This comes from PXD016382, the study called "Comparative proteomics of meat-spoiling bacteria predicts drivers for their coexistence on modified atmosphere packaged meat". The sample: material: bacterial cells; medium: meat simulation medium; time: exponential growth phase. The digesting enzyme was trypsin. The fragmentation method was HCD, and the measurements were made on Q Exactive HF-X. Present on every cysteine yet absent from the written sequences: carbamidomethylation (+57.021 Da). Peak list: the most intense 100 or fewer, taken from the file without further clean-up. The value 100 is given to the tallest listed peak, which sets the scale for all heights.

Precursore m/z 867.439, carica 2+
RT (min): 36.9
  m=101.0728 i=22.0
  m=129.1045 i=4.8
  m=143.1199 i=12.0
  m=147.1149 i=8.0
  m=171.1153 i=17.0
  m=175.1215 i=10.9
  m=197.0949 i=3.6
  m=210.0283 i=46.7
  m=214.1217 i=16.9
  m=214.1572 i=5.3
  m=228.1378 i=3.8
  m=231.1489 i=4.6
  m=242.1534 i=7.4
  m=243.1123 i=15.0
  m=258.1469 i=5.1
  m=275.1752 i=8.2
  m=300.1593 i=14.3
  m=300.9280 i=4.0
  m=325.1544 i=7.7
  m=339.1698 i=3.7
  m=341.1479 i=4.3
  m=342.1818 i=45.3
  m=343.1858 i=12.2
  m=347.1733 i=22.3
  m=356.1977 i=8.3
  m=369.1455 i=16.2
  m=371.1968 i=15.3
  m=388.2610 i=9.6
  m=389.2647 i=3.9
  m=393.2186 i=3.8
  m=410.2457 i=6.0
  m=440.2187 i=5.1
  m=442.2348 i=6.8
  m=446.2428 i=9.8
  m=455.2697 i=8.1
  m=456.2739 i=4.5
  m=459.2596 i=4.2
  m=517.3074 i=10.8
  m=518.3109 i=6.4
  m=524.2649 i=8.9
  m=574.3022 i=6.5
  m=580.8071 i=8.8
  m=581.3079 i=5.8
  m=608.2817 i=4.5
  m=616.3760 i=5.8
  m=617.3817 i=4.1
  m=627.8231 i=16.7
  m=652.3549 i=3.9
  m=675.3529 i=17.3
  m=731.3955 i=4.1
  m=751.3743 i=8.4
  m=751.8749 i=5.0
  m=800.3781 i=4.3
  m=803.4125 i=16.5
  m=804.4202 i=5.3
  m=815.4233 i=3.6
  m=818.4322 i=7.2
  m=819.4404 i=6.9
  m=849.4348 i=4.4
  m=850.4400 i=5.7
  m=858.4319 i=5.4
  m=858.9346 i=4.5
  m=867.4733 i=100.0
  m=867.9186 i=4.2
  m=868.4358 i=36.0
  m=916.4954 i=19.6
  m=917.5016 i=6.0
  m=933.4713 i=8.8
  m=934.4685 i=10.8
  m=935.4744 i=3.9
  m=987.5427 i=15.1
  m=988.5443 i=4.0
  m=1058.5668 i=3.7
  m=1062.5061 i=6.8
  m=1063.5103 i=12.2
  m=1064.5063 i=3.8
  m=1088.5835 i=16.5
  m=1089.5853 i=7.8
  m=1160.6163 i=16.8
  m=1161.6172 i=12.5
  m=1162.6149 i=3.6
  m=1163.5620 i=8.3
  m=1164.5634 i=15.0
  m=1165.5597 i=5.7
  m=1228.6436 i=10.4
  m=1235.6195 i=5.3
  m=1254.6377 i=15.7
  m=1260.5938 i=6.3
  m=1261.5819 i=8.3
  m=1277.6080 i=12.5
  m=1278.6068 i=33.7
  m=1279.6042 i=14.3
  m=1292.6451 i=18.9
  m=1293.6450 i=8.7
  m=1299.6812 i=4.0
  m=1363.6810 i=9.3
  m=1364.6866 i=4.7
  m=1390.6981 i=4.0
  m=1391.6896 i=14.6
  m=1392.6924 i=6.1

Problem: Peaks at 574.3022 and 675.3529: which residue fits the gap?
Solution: The observed gap, 101.0507, agrees with the residue mass of threonine (T), 101.0477.

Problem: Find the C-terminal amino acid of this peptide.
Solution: R (arginine).

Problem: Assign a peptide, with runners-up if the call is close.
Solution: AVEAAGM[Oxidation]TALQTQVGDR, near certain

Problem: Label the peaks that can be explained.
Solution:
| m/z | ion |
|---|---|
| 101.0728 | imm(Q) |
| 143.1199 | a2 |
| 171.1153 | b2 |
| 175.1215 | y1 |
| 300.1593 | b3 |
| 347.1733 | y3 |
| 371.1968 | b4 |
| 442.2348 | b5 |
| 446.2428 | y4 |
| 574.3022 | y5 |
| 675.3529 | y6 |
| 800.3781 | b9-H2O |
| 803.4125 | y7 |
| 804.4202 | y7 isotope |
| 858.4319 | p-H2O 2+ |
| 858.9346 | p-H2O 2+ isotope |
| 867.4733 | b10-CH4SO |
| 916.4954 | y8 |
| 917.5016 | y8 isotope |
| 987.5427 | y9 |
| 988.5443 | y9 isotope |
| 1088.5835 | y10 |
| 1089.5853 | y10 isotope |
| 1228.6436 | y12-CH4SO |
| 1235.6195 | y11 |
| 1292.6451 | y12 |
| 1293.6450 | y12 isotope |
| 1299.6812 | y13-CH4SO |
| 1363.6810 | y13 |
| 1364.6866 | y13 isotope |
Another precursor seems to contribute: VNQLNTEDSDVELQK/2 at m/z 866.44, with y1 147.1149, b2 214.1217, y2 275.1752, b3 342.1818, y3 388.2610, b4 455.2697, y4 517.3074, y5 616.3760, y7 818.4322, y8 933.4713, y9 1062.5061, y10 1163.5620, y11 1277.6080